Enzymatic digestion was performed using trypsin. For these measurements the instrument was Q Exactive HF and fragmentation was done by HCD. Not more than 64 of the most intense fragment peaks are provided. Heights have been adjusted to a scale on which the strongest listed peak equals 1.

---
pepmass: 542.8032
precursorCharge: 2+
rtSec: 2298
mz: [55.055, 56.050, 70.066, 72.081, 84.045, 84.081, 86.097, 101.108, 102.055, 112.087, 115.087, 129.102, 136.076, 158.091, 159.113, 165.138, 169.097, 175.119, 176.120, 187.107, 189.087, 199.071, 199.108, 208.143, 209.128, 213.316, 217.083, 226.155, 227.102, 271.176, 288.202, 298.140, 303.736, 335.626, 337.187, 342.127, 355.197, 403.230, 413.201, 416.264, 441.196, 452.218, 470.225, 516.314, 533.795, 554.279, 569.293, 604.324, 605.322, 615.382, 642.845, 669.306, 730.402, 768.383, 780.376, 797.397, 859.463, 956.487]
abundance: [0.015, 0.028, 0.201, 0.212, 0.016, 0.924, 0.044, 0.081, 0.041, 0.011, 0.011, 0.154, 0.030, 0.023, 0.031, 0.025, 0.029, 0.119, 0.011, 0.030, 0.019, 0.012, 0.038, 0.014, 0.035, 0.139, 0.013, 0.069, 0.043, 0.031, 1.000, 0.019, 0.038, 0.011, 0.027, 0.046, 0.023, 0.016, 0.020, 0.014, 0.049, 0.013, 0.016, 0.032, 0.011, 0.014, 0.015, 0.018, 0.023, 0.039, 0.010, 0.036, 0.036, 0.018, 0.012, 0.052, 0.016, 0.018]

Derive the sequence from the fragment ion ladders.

Precursor (2+) at m/z 542.8032: neutral mass 1083.592 Da.

y ions in order from the C-terminus, measured from water plus a proton (19.018):
y1 175.119: +156.101 = R
y2 288.202: +113.083 = L/I
y3 403.230: +115.028 = D
y4 516.314: +113.084 = L/I
y5 615.382: +99.068 = V
y6 730.402: +115.020 = D
Subtracting the last y ion from MH+: 354.20 = residues left unassigned

Here is the b series, read from the N-terminus and starting from a proton (1.007):
b2 226.155: +225.148 = tentatively K + P, order unknown
b3 355.197: +129.042 = E
b4 470.225: +115.028 = D
b5 569.293: +99.068 = V
b7 797.397: +228.104 = tentatively D + L/I, or E + V, or M + P, or N + N, order unknown
Last b ion to whole peptide (MH+, less water): 269.19 = tentatively L/I + R, order unknown

Together the steps give [gap 225.148]EDVLDLR, with each open stretch written as its mass. Mass does not tell L from I, so L stands for either.

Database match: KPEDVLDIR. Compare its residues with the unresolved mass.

Gap 225.148 -> KP (225.148)
The peptide's calculated mass is 1083.592 Da.

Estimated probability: 0.99
Labelled peaks: 175.119 -> y1, 288.202 -> y2, 403.230 -> y3, 516.314 -> y4, 615.382 -> y5, 730.402 -> y6, 226.155 -> b2, 355.197 -> b3, 470.225 -> b4, 569.293 -> b5, 797.397 -> b7, 158.091 -> y1-NH3, 271.176 -> y2-NH3, 208.143 -> b2-H2O, 209.128 -> b2-NH3, 337.187 -> b3-H2O, 452.218 -> b4-H2O, 227.102 -> b4-NH3^2+, 780.376 -> b7-NH3, 101.108 -> a1, 533.795 -> p-H2O^2+, 342.127 -> int. PED, 441.196 -> int. PEDV, 554.279 -> int. PEDVL, 669.306 -> int. PEDVLD, 70.066 -> Imm-P, 72.081 -> Imm-V, 84.045 -> Imm-E-H2O, 84.081 -> Imm-K-NH3, 86.097 -> Imm-L/I, 102.055 -> Imm-E, 112.087 -> Imm-R-NH3